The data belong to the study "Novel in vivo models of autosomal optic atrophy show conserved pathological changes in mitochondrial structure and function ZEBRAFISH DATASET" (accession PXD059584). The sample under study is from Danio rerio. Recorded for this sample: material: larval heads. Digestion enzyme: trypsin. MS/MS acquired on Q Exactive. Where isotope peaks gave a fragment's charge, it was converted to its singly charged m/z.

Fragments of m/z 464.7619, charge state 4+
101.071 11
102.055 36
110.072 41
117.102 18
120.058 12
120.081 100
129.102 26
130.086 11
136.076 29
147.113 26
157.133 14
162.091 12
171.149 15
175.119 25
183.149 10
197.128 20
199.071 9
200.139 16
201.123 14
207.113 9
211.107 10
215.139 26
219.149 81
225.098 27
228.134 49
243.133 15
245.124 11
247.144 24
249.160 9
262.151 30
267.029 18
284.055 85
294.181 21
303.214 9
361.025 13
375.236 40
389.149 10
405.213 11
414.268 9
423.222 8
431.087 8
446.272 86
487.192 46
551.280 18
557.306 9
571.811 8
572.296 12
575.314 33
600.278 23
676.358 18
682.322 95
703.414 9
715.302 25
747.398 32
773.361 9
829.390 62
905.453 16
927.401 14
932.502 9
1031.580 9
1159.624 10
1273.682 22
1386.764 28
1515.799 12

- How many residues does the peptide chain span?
  It contains 15 residues.

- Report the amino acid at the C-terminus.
  Lysine (K)

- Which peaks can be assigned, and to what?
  {"147.113": "y1", "303.214": "y2", "747.398": "y6", "932.502": "y7", "1031.580": "y8", "1159.624": "y9", "1273.682": "y10", "1386.764": "y11", "1515.799": "y12", "228.134": "b2", "129.102": "y1-H2O", "130.086": "y1-NH3", "571.811": "y9-NH3++", "211.107": "b2-NH3", "200.139": "a2", "101.071": "imm Q", "102.055": "imm E"}

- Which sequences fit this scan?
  {"VQLELNQVK[+57.0215]SEIDRK": 0.90}

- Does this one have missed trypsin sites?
  The chain stayed uncut after R14, which makes 1.

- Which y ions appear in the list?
  y1, y2, y6, y7, y8, y9, y10, y11 and y12.

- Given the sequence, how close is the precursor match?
  Theory gives m/z 464.7614; the error is then +1.2 ppm.